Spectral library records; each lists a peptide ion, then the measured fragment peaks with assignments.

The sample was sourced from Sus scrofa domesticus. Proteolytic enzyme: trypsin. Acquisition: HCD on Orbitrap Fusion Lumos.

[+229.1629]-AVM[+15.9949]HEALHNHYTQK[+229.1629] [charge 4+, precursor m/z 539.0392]
110.071 879 Imm-H
136.075 201 Imm-Y
167.092 67
175.119 76
181.593 169
207.087 65
230.170 716 cleaved tag
235.082 86
252.109 224 internal HN
287.191 215
296.692 183
299.061 66
301.058 68
301.129 70 internal HY
301.207 190 b1
310.689 120
322.187 72 internal ALH
328.691 261
342.688 120 b4^2+
361.212 69
372.281 398 a2
375.210 190
376.276 474 y1
393.212 121
400.276 999 b2
407.209 210 b5^2+
410.729 214
418.036 79
421.736 69
422.840 74
424.835 108
426.230 70
431.905 84
442.728 192 b6^2+
442.845 181
447.563 70
453.237 63
467.270 69
482.805 191
483.313 478 b3-CH4SO
487.307 110 y2-NH3
499.269 67 b7^2+
500.816 242
504.334 278 y2
507.324 125
517.933 107
518.827 194
547.310 299 b3
570.342 78
586.302 115
592.822 111
605.381 591 y3
620.372 82 b4-CH4SO
624.822 64 b9^2+
627.365 78
750.433 73 y4-H2O
768.445 288 y4
811.412 103
820.449 152 b6-CH4SO
868.435 139 y12-H2O^2+
905.501 72 y5
933.534 125 b7-CH4SO
997.532 96 b7
1019.545 80 y6
Certainty: near certain, 99%

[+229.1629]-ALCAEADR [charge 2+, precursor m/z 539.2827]
110.071 64
115.087 27
116.071 42
136.076 39
158.092 103 y1-NH3
173.149 36
175.119 528 y1
175.156 32
176.159 62
186.153 38
188.159 101
217.100 35
230.170 999 cleaved tag
248.180 74
255.109 38
273.119 75 y2-NH3
273.212 93 a1
288.137 39 internal LCA
301.207 138 b1
301.243 30
304.096 33 internal CAE
315.259 112
343.254 109
344.156 49 y3-NH3
361.183 141 y3
376.276 268
386.260 30
386.297 27 a2
414.292 93 b2
426.291 34
440.307 38
458.281 31
472.297 48
489.306 28 a3
505.318 83
506.322 86
507.321 95
517.301 182 b3
560.343 51 a4
561.262 40 y5
571.365 41
572.368 59
588.338 204 b4
664.271 53 y6
689.386 87 a5
701.410 39
717.380 248 b5
720.425 27
734.431 65
735.435 67
777.355 88 y7
788.417 48 b6
847.515 27
848.392 62
848.518 38
902.533 33
903.443 60 b7
918.553 79
919.429 187
919.555 180
920.553 182
922.439 77
922.562 91
923.435 88
Certainty: near certain, 99%